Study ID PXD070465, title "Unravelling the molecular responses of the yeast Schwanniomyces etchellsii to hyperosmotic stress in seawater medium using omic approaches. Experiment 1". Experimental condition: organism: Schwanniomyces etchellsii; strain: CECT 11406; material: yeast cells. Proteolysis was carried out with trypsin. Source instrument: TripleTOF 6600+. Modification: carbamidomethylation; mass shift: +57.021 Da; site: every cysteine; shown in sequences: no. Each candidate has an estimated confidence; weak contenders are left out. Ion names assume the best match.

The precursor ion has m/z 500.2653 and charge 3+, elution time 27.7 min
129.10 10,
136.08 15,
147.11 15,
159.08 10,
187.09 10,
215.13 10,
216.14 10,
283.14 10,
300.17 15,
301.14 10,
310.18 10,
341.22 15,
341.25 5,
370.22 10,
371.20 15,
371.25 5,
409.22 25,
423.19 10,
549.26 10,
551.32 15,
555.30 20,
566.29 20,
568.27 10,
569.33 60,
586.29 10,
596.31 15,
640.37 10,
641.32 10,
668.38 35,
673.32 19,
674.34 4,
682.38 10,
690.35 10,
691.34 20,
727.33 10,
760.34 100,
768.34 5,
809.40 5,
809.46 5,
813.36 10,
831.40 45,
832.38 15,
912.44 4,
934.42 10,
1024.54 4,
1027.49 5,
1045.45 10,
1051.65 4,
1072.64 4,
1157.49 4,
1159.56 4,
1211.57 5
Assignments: y2 +YK at 310.18, y4 +EF at 586.29, y5 +S at 673.32, y6 +S at 760.34, y7 +A at 831.40, b4 at 341.22, b6 +LD at 569.33, b7 +V at 668.38, y4-H2O at 568.27, y8-H2O at 912.44, y9-H2O at 1027.49, y13-H2O^2 at 691.34, b6-H2O at 551.32, b11-H2O at 1024.54, imm. Y at 136.08
Candidate: VGIALDVASSEFYK (high)
Modifications: none
Share of listed intensity explained: 50%
Bonds covered: 7 of 13